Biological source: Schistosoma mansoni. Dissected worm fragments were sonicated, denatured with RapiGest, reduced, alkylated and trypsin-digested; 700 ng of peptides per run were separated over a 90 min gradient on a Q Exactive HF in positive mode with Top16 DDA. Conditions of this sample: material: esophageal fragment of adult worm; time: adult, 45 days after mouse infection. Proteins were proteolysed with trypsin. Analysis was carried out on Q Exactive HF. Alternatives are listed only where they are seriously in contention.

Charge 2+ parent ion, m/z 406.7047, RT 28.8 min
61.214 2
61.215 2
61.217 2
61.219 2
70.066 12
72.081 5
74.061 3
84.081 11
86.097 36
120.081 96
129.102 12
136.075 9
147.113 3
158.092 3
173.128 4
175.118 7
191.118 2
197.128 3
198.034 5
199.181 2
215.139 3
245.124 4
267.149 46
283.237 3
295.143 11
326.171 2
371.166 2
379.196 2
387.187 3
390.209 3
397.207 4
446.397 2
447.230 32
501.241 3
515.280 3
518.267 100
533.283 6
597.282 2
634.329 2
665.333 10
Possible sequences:
* FFAGGASR: 99%
Mods: none
Molecular formula: C37H53N11O10
Calculated monoisotopic mass: 811.3977 Da
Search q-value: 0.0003
Measured neutral mass: 811.395 Da
Stretches of unproven order: G5-S7
Peak identities: 120.081 (imm. F) | 158.092 (y1-NH3) | 175.118 (y1) | 245.124 (y2-NH3) | 267.149 (a2) | 295.143 (b2) | 390.209 (y4) | 447.230 (y5) | 501.241 (y6-NH3) | 518.267 (y6) | 665.333 (y7)